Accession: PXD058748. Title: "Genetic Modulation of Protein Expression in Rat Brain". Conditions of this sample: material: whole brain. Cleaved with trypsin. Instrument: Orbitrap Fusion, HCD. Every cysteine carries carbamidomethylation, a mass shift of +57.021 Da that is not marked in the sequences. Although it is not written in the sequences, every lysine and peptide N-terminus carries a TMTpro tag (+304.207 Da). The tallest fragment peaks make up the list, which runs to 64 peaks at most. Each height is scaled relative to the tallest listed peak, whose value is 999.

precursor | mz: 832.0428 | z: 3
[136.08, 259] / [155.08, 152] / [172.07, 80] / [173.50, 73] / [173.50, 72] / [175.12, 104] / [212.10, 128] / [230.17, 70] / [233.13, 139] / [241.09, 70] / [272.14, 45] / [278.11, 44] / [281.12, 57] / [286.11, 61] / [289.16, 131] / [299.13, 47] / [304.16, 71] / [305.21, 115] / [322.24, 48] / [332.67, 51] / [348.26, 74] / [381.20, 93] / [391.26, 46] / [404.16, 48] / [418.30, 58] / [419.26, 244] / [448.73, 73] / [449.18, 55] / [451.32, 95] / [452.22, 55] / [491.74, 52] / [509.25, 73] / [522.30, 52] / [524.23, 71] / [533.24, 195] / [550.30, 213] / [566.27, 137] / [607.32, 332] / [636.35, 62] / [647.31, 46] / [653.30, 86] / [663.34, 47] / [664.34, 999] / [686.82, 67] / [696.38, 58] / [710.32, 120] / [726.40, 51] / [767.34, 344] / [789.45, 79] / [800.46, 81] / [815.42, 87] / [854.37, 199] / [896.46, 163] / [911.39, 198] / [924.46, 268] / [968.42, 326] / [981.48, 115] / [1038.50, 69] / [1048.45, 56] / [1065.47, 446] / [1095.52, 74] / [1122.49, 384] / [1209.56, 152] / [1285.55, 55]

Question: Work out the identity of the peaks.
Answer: y1 175.12, y3 289.16, y4 452.22, y5 509.25, y6 566.27, y7 653.30, y8 710.32, y9 767.34, y10 854.37, y11 911.39, y12 968.42, y13 1065.47, y13(2+) 533.24, y14 1122.49, y15 1285.55, b1 419.26, b2 550.30, b3 607.32, b4 664.34, b6 924.46, b7 981.48, b8 1038.50, b9 1095.52, b10 1209.56, y3-NH3 272.14, y13-NH3 1048.45, y13-H2O(2+) 524.23, b4-NH3 647.31, a1 391.26, a2 522.30, a4 636.35, a6 896.46, int(GP) 155.08, int(GN) 172.07, int(GGP) 212.10, int(NY) 278.11, int(GGGN) 286.11, int(PGGS) 299.13, Y immonium 136.08, tag ion 305.21

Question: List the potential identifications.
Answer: NMGGPYGGGNYGPGGSGGSGGYGGR
Conf.: 0.99

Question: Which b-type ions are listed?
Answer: b1, b2, b3, b4, b6, b7, b8, b9 and b10.